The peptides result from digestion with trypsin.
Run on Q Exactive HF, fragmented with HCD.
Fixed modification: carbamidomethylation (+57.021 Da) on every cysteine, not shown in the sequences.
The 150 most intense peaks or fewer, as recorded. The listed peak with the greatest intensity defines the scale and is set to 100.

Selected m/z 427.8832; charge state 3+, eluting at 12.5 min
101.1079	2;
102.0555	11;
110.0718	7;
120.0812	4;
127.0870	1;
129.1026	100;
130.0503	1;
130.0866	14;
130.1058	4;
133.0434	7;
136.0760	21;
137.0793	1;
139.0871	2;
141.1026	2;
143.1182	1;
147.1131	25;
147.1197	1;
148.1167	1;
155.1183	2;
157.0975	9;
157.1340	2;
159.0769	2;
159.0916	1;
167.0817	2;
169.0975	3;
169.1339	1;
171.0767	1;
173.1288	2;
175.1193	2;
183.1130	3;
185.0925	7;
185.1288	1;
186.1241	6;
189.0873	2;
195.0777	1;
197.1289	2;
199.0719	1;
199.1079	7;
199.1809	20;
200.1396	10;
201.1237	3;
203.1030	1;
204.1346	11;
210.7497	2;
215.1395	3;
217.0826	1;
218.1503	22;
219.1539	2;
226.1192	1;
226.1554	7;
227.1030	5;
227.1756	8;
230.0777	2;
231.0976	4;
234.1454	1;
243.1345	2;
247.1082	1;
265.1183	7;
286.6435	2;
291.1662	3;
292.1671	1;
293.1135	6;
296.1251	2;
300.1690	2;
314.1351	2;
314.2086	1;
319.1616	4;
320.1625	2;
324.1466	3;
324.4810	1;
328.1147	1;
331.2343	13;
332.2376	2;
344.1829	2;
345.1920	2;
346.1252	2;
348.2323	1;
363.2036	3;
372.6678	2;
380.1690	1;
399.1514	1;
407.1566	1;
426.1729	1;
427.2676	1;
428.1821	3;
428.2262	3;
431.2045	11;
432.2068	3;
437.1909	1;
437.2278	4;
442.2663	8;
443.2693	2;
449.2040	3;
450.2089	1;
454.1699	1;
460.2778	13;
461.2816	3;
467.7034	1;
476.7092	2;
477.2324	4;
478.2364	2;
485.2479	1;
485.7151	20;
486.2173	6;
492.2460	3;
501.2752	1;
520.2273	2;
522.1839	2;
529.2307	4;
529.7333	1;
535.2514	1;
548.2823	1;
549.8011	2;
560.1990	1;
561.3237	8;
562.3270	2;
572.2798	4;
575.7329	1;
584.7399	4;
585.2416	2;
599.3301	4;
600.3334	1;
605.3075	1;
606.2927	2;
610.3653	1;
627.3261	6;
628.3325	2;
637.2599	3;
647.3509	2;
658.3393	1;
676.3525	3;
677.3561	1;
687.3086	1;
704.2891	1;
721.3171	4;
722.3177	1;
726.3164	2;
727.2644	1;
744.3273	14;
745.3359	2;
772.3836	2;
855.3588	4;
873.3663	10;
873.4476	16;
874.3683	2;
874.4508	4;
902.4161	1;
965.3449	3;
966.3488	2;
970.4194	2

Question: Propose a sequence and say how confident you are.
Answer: {"AKYENDTEIAK": "99%"}

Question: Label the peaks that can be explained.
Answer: 129.1026 is y1-H2O+ | 147.1131 is y1+ | 218.1503 is y2+ | 136.0760 is Imm-Y | 130.0866 is y1-NH3+ | 460.2778 is y4+ | 331.2343 is y3+ | 102.0555 is Imm-E | 200.1396 is b2+ | 442.2663 is y4-H2O+ | 561.3237 is y5+ | 130.1058 is y1-H2O+ isotope | 721.3171 is b6+ | 183.1130 is b2-NH3+ | 201.1237 is y2-NH3+ | 461.2816 is y4+ isotope | 676.3525 is y6+ | 492.2460 is b4+ | 363.2036 is b3+ | 332.2376 is y3+ isotope | 606.2927 is b5+ | 346.1252 is int. DTE | 522.1839 is int. YEND | 219.1539 is y2+ isotope | 101.1079 is Imm-K | 562.3270 is y5+ isotope | 772.3836 is y7-H2O+ | 345.1920 is b3-H2O+ | 344.1829 is int. TEI | 443.2693 is y4-H2O+ isotope | 328.1147 is int. DTE-H2O | 148.1167 is y1+ isotope | 137.0793 is Imm-Y isotope | 407.1566 is int. YEN | 658.3393 is y6-H2O+ | 902.4161 is y8-NH3+ | 314.2086 is y3-NH3+ | 677.3561 is y6+ isotope | 722.3177 is b6+ isotope | 704.2891 is b6-NH3+ | 535.2514 is int. KYEN